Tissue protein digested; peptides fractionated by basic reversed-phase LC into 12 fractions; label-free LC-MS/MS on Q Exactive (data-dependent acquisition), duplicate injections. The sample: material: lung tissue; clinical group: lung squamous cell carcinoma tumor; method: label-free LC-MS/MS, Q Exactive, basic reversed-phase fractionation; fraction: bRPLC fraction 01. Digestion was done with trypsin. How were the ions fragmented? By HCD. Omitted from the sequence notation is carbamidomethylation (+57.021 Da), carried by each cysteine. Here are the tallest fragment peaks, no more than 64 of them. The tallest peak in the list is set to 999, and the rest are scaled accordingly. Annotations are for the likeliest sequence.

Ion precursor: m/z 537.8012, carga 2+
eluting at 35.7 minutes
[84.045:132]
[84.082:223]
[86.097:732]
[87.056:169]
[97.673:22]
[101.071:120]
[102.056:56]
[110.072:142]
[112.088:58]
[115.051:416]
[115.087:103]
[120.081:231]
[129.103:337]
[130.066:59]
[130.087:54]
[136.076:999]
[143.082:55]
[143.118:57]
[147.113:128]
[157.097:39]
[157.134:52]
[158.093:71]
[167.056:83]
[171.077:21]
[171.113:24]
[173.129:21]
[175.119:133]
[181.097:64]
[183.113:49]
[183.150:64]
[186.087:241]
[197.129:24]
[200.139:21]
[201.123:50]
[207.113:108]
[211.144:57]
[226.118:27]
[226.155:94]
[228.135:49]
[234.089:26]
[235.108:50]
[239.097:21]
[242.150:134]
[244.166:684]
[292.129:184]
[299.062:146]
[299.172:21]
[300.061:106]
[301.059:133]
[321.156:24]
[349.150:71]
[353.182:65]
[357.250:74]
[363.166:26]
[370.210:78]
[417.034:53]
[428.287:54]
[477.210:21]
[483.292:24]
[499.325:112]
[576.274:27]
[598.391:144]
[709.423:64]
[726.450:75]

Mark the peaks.
136.076 imm(Y), 86.097 imm(L/I), 244.166 y2, 115.051 b1, 129.103 y1-H2O, 186.087 b2, 84.082 imm(K-NH3), 292.129 int. YQ, 87.056 a1, 598.391 y6, 242.150 int. VAA, 84.045 imm(Q-NH3), 147.113 y1, 101.071 imm(Q), 499.325 y5, 207.113 int. AY-CO, 115.087 int. AA-CO, 226.155 y2-H2O, 370.210 int. QVAA, 726.450 y7, 357.250 y3, 349.150 b3, 158.093 a2, 183.150 int. LP-CO, 709.423 y7-NH3, 211.144 int. LP, 143.118 int. VA-CO, 143.082 int. AA, 130.087 y1-NH3, 428.287 y4, 235.108 int. AY, 228.135 int. QV, 576.274 b5, 363.166 int. AYQ, 171.113 int. VA, 321.156 a3, 299.172 int. QVA, 200.139 int. QV-CO, 477.210 b4

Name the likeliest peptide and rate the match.
[Carbamyl]-AAYQVAALPK, probability 0.99

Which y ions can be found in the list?
y1, y2, y3, y4, y5, y6 and y7.

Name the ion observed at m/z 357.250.
What appears at m/z 357.250 is y3, namely the last 3 residues (LPK), charge 1+.

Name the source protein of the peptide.
2-iminobutanoate/2-iminopropanoate deaminase (RIDA, P52758), residues 108 to 117.